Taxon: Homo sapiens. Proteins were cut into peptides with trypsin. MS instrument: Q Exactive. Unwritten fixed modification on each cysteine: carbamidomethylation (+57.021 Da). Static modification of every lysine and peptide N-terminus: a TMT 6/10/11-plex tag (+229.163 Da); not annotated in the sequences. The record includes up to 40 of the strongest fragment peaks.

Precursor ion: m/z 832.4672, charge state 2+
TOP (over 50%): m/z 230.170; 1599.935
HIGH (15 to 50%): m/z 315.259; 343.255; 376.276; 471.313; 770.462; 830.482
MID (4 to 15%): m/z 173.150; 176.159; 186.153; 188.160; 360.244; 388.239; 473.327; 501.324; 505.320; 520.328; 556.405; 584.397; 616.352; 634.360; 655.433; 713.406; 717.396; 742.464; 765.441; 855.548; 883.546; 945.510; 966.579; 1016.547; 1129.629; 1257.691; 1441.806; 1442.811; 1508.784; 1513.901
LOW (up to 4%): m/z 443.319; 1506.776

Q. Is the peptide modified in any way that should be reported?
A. Yes, record oxidation on M7.

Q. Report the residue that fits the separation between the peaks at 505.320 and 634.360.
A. That is a gap of 129.040, so it matches glutamate (E) (residue mass 129.043).

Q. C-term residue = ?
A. Lysine, written K.

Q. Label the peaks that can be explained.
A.
y1 +K	376.276
y2 +E	505.320
y3 +E	634.360
b1 +I	343.255
b2 +Q	471.313
b3 +I	584.397
b4 +A	655.433
b5 +D	770.462
b6 +L	883.546
y3-H2O	616.352
y4-CH4SO	717.396
y5-CH4SO	830.482
y6-CH4SO	945.510
y7-CH4SO	1016.547
y8-CH4SO	1129.629
y9-CH4SO	1257.691
b7-CH4SO	966.579
a1	315.259
a2	443.319
a3	556.405
a5	742.464
a6	855.548
whole tag	230.170

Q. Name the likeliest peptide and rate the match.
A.
1. IQIADLM(ox)EEK - 99%

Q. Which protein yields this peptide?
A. Pyrin and HIN domain-containing protein 1 (PYHIN1, Q6K0P9), residues 46 to 55; the same sequence is also encoded elsewhere (other genes: 1).

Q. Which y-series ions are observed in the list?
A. y1, y2 and y3.

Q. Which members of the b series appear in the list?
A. b1, b2, b3, b4, b5 and b6.

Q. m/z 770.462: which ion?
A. You are looking at b5 at m/z 770.462, which corresponds to the first 5 residues (IQIAD), charge 1+.